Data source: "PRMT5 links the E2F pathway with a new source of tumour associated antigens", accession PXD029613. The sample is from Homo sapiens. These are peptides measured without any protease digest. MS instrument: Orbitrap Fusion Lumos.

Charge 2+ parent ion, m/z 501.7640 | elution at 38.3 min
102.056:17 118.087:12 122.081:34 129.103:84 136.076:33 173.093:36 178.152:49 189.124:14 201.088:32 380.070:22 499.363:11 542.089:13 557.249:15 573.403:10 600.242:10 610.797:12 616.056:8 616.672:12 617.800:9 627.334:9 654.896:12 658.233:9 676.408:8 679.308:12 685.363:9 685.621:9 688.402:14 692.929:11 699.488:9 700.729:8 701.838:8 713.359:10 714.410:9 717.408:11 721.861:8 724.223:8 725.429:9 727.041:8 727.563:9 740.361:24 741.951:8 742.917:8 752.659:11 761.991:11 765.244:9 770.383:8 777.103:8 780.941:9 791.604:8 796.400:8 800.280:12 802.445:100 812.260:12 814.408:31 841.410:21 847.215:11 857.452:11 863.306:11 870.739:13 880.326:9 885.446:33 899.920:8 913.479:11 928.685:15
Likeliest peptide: AENERLTAV (prob. 98%)
Intensity explained: 33%; Backbone bonds with an ion: 5 of 8; Observed mass: 1001.513 Da; Stretches of unproven order: A1-E2, E4-L6
Fragment annotation:
802.445: y7
173.093: a2
885.446: b8
201.088: b2
814.408: b7
102.056: immonium E
688.402: y6
189.124: y2
118.087: y1
857.452: a8
913.479: y8-H2O
713.359: b6
685.363: a6
796.400: b7-H2O